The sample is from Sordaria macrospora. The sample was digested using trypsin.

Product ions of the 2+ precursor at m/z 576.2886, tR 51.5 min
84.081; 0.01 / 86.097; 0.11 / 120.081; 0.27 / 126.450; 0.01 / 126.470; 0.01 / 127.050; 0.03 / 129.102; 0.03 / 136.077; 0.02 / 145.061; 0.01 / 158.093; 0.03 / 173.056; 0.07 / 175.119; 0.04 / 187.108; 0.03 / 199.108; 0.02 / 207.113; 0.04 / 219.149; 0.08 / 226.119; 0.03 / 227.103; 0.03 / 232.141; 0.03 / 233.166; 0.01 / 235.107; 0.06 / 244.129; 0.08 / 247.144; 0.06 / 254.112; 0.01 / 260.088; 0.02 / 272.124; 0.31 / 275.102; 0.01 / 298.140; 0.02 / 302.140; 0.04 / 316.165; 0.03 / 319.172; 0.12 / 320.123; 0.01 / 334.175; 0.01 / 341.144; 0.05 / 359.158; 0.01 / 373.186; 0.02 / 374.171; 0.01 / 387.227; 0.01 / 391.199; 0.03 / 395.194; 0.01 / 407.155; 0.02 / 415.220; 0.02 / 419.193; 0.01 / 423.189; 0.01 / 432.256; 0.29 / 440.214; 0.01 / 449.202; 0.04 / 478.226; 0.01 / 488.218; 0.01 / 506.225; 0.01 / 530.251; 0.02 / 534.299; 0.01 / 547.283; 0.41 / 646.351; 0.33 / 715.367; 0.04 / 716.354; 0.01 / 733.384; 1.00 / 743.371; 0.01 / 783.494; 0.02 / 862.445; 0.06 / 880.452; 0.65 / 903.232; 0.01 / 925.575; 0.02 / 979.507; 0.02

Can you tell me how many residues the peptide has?
The peptide is 11 residues long.

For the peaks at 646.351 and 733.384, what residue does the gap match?
Spacing 87.033 -> serine (S), residue mass 87.032.

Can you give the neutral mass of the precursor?
First m/z − 1.00728, then × 2: 1150.563 Da.

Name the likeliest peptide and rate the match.
GDVFSVDISGR, very high, 99%

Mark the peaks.
imm(L/I) (86.097); imm(F) (120.081); a2 (145.061); y1-NH3 (158.093); b2 (173.056); y1 (175.119); int(SV) (187.108); int(FS-CO) (207.113); int(VF-CO) (219.149); y2 (232.141); int(FS) (235.107); a3 (244.129); int(VF) (247.144); b3-H2O (254.112); b3 (272.124); int(VFS-H2O) (316.165); y3 (319.172); int(VFS) (334.175); a4 (391.199); int(SVDI) (415.220); b4 (419.193); y4 (432.256); int(DVFS) (449.202); a5 (478.226); b5-H2O (488.218); b5 (506.225); y5-NH3 (530.251); y5 (547.283); y6 (646.351); y7-H2O (715.367); y7-NH3 (716.354); y7 (733.384); y8-H2O (862.445); y8 (880.452)

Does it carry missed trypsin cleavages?
No site was missed.